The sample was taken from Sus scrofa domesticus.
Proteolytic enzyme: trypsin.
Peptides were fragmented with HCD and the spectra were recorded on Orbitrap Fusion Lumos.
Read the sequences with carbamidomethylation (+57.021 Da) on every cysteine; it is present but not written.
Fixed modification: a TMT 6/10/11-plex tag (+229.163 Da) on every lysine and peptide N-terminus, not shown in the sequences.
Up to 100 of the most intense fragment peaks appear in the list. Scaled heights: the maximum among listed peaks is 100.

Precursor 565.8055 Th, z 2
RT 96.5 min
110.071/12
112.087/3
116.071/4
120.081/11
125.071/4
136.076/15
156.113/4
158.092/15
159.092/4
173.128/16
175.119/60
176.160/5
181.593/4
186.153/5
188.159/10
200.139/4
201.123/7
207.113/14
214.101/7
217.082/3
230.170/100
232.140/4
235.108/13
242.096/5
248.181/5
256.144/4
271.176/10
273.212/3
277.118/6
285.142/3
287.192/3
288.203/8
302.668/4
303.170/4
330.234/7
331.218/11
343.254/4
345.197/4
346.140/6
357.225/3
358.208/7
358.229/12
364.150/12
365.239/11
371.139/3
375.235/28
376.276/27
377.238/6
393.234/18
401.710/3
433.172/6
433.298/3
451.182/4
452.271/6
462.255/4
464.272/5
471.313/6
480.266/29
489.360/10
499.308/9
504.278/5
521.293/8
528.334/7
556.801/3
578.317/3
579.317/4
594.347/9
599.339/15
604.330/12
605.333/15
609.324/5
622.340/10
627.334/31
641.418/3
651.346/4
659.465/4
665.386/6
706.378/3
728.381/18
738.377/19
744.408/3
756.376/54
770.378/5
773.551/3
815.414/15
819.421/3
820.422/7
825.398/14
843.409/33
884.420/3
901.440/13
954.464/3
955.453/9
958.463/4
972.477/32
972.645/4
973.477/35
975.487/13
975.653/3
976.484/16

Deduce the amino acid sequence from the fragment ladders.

Precursor (2+) at m/z 565.8055: neutral mass 1129.596 Da.

Beginning at water plus a proton (19.018), read the y ions from the C-terminus:
y1 175.119: +156.101 = R
y2 288.203: +113.084 = L/I
y3 375.235: +87.032 = S
y4 504.278: +129.043 = E
y5 651.346: +147.068 = F
y6 738.377: +87.031 = S
The gap from the last y ion to the whole peptide (MH+) is 392.23, which corresponds to Y with the terminal +229.16

b ions: N-terminus first, starting mass one proton (1.007):
b1 393.234: +392.227 = Y with the terminal +229.16
b2 480.266: +87.032 = S
b3 627.334: +147.068 = F
b4 756.376: +129.042 = E
b5 843.409: +87.033 = S
MH+ minus water minus the last b ion: 269.18 = maybe L/I + R; order not shown

The matched peptide is YSFESIR, calculated mass 1129.597 Da. The steps do not tell L from I, so the letters chosen there are not shown by the ladders.

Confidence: 0.99
Interpreted peaks: 230.170 = cleaved tag; 175.119 = y1+; 756.376 = b4+; 843.409 = b5+; 627.334 = b3+; 480.266 = b2+; 375.235 = y3+; 738.377 = y6+; 393.234 = b1+; 728.381 = a4+; 136.076 = Imm-Y; 599.339 = a3+; 815.414 = a5+; 158.092 = y1-NH3+; 825.398 = b5-H2O+; 364.150 = internal-SFE; 120.081 = Imm-F; 365.239 = a1+; 271.176 = y2-NH3+; 288.203 = y2+; 358.208 = y3-NH3+; 452.271 = a2+; 346.140 = internal-SFE-H2O; 609.324 = b3-H2O+; 504.278 = y4+; 651.346 = y5+; 462.255 = b2-H2O+; 451.182 = internal-SFES; 357.225 = y3-H2O+; 556.801 = prec-H2O++; 112.087 = Imm-R-NH3